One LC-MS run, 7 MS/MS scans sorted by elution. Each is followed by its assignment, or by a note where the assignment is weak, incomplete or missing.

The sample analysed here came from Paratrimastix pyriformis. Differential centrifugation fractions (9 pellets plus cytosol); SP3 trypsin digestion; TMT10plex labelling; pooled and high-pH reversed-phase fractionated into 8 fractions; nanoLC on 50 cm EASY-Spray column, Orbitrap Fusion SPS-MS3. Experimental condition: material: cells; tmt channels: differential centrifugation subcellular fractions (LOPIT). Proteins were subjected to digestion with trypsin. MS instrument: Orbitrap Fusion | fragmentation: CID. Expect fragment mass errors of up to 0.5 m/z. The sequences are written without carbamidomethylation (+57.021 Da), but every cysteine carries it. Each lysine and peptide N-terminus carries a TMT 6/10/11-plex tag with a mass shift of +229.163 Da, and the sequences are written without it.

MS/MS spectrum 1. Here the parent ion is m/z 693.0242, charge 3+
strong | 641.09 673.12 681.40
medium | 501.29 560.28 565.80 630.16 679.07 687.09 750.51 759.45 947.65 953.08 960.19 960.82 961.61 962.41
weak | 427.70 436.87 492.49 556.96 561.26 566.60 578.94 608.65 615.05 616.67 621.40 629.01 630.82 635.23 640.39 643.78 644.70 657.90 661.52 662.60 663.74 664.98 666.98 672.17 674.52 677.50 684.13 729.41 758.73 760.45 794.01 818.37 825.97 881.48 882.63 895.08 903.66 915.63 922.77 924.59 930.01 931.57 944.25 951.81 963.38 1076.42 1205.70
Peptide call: SGADEEEEESKRPR [probable]
Modifications: only the fixed ones
Precursor mass error: +0.9 ppm
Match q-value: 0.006
Ion assignments: 436.87 y5²⁺, 565.80 y7²⁺, 630.16 y8²⁺, 759.45 y10²⁺, 560.28 b4, 818.37 b6, 947.65 b7, 1076.42 b8, 1205.70 b9, 903.66 b12²⁺, 750.51 y10-H2O²⁺, 687.09 p-H2O³⁺, 561.26 b4 13C

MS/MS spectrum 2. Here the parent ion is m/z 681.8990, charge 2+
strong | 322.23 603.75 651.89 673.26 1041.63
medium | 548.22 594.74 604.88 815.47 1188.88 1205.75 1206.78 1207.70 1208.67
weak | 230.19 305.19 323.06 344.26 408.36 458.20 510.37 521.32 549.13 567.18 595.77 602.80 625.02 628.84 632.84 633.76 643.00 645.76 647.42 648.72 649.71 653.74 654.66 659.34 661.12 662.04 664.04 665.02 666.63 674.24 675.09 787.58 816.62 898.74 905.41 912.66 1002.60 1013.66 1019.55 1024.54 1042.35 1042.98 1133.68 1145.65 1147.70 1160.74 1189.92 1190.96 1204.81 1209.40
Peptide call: NNKPEFR [likely]
Ion assignments: 322.23 y2, 548.22 y4, 905.41 y5, 1019.55 y6, 344.26 b1, 458.20 b2, 815.47 b3, 912.66 b4, 1041.63 b5, 1188.88 b6, 594.74 b6²⁺, 305.19 y2-NH3, 1002.60 y6-NH3, 1024.54 b5-NH3, 787.58 a3, 1013.66 a5, 1160.74 a6, 673.26 p-H2O²⁺, 549.13 y4 13C, 816.62 b3 13C, 1189.92 b6 13C

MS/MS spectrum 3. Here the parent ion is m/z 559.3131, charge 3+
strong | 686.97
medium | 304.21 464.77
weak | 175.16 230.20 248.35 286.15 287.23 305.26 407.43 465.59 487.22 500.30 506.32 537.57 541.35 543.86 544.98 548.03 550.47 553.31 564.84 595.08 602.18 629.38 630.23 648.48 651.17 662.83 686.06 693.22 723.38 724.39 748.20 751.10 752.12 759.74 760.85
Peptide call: LKIDAEEDER [probable]
Modifications: only the fixed ones
Precursor mass error: -1.2 ppm
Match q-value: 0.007
Ion assignments: 175.16 y1, 304.21 y2, 748.20 y6, 464.77 b4²⁺, 629.38 b7²⁺, 686.97 b8²⁺

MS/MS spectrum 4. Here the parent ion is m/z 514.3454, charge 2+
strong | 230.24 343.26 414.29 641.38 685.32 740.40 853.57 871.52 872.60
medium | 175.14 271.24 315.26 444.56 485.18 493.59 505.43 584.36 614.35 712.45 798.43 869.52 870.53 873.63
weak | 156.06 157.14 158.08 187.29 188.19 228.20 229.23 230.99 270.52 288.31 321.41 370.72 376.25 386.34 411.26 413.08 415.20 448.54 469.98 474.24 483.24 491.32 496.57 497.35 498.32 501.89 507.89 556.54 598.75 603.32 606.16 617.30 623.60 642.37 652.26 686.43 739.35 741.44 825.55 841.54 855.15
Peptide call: LAVAGVLR [probable]
Modifications: only the fixed ones
Precursor mass error: +1.0 ppm
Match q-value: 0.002
Ion assignments: 175.14 y1, 288.31 y2, 614.35 y6, 685.32 y7, 343.26 b1, 414.29 b2, 584.36 b4, 641.38 b5, 740.40 b6, 853.57 b7, 158.08 y1-NH3, 271.24 y2-NH3, 498.32 y5-NH3, 315.26 a1, 386.34 a2, 712.45 a6, 825.55 a7, 505.43 p-H2O²⁺, 415.20 b2 13C, 642.37 b5 13C, 686.43 y7 13C, 741.44 b6 13C

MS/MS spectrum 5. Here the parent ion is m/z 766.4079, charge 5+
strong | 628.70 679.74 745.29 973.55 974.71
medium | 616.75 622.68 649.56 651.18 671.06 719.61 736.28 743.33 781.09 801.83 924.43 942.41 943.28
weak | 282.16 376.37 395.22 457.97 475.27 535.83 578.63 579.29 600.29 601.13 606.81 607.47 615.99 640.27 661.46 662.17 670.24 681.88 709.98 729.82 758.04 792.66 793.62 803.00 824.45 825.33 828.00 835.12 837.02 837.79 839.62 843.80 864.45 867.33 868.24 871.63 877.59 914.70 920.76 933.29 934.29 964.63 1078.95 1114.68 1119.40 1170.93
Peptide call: VAEHAEEQEHDDGGLVPLALMGTERPITQVK [probable]
Modifications: only the fixed ones
Precursor mass error: +2.7 ppm
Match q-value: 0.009
Ion assignments: 376.37 y1, 475.27 y2, 914.70 y6, 457.97 y6²⁺, 535.83 y7²⁺, 651.18 y9²⁺, 679.74 y10²⁺, 745.29 y11²⁺, 837.02 y13²⁺, 942.41 y15²⁺, 628.70 y15³⁺, 973.55 b16²⁺, 649.56 b16³⁺, 681.88 b17³⁺, 719.61 b18³⁺, 743.33 b19³⁺, 781.09 b20³⁺, 824.45 b21³⁺, 843.80 b22³⁺

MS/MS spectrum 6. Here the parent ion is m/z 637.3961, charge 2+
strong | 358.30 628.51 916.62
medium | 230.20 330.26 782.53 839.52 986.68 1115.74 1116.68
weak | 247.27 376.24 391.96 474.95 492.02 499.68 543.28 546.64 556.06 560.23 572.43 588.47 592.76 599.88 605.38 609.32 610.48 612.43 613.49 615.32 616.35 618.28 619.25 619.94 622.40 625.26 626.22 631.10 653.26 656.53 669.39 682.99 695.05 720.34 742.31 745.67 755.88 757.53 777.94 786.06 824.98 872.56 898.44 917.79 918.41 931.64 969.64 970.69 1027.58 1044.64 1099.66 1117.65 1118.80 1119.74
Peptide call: QPTLLGFIR [probable]
Modifications: only the fixed ones
Precursor mass error: +1.5 ppm
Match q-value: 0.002
Ion assignments: 605.38 y5, 916.62 y8, 358.30 b1, 669.39 b4, 782.53 b5, 839.52 b6, 986.68 b7, 1099.66 b8, 969.64 b7-NH3, 330.26 a1, 628.51 p-H2O²⁺, 917.79 y8 13C

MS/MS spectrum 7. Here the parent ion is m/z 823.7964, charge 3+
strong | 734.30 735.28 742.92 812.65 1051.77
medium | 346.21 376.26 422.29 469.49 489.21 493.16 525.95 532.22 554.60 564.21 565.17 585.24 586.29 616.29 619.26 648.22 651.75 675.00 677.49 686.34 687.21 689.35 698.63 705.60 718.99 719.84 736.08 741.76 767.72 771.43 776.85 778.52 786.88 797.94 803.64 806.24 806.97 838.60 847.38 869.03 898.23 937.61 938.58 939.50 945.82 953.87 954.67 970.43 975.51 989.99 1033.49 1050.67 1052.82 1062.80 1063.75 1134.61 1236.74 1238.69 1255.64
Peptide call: VPIVSIVIGEGGSGGALGLAM[+15.9949]GNR [probable]
Modifications: oxidation on M21
Precursor mass error: +2.0 ppm
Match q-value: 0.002
Ion assignments: 346.21 y3, 493.16 y4, 564.21 y5, 734.30 y7, 847.38 y8, 975.51 y10, 838.60 b6, 937.61 b7, 469.49 b7²⁺, 1050.67 b8, 525.95 b8²⁺, 1236.74 b10, 776.85 b15²⁺, 953.87 b19²⁺, 1062.80 b21²⁺